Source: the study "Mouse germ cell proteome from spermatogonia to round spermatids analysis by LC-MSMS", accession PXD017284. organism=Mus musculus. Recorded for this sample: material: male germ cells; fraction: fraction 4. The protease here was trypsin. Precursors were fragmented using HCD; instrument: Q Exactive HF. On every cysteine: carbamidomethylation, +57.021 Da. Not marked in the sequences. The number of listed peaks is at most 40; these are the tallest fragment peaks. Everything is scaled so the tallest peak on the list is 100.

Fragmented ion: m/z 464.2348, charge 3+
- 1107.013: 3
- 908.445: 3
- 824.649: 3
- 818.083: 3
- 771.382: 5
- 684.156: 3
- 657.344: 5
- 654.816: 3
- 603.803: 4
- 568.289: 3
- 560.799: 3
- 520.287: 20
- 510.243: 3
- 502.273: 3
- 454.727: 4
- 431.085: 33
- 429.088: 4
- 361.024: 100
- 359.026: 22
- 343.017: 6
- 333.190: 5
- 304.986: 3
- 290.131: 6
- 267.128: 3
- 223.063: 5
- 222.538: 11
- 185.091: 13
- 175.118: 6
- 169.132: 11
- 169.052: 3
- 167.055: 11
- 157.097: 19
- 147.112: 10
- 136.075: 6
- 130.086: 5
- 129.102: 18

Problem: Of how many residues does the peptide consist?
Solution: It has 12 residues.

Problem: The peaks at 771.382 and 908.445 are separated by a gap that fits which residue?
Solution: With a residue mass of 137.059, histidine (H) matches the gap of 137.063.

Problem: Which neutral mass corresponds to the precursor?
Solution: The value is 1389.683 Da, the product of (m/z − 1.00728) and 3.

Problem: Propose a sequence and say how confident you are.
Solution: SPVAQHNHPTFR (99%)

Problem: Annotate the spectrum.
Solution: 175.118: y1, 520.287: y4, 657.344: y5, 771.382: y6, 908.445: y7, 454.727: y7 2+, 603.803: y10 2+, 185.091: b2, 502.273: y4-H2O, 510.243: y8-NH3 2+, 157.097: a2

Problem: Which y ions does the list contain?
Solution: y1, y4, y5, y6, y7 and y10.

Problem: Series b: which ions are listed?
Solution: b2.